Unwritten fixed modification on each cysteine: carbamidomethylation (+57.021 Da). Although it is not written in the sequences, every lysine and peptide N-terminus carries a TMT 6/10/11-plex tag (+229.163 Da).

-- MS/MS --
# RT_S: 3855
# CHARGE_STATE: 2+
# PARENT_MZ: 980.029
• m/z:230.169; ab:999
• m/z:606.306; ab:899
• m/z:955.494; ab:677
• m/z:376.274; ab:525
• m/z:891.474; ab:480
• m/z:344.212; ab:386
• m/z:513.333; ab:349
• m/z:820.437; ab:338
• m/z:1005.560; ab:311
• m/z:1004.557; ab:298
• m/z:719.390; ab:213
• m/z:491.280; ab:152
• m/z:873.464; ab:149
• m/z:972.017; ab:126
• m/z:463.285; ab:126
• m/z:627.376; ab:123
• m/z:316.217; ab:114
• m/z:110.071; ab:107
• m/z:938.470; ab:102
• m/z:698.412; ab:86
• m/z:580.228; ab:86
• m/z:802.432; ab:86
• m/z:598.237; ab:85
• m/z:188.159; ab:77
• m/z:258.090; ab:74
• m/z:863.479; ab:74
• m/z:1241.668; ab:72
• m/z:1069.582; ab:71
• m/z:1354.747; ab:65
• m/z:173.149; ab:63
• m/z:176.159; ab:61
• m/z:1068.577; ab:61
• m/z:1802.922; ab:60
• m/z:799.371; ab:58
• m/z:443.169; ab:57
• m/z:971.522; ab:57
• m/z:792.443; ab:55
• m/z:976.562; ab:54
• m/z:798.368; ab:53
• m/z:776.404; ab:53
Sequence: NFDLTAIPCANHK
Posterior probability: 0.99
Mods: only the fixed ones
Monoisotopic mass: 1958.0450 Da
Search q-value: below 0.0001
Source protein: Acetyl-CoA carboxylase 1 (Acaca, Q5SWU9)
Measured neutral mass: 1958.043 Da
Order not shown by the fragments: P8-C9
Fragment annotation:
110.071,immonium H
230.169,intact tag
258.090,internal PC
316.217,a1
344.212,b1
376.274,y1
443.169,internal PCAN
463.285,a2
491.280,b2
513.333,y2
580.228,internal PCANH
606.306,b3
627.376,y3
698.412,y4
719.390,b4
792.443,a5
802.432,b5-H2O
820.437,b5
863.479,a6
873.464,b6-H2O
891.474,b6
938.470,y6-NH3
955.494,y6
971.522,precursor-NH3²⁺
972.017,precursor-NH3²⁺ 13C
976.562,a7
1004.557,b7
1005.560,b7 13C
1068.577,y7
1069.582,y7 13C

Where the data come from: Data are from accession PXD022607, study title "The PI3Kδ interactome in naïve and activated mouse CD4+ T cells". Sample: Mus musculus. Recorded for this sample: material: CD4+ T cell blasts; extract: streptavidin affinity purification; mixed: p110δ-AviTag vs control pull-down, unstimulated vs TCR-stimulated. The peptides result from digestion with trypsin. Data were collected with HCD fragmentation on Q Exactive Plus.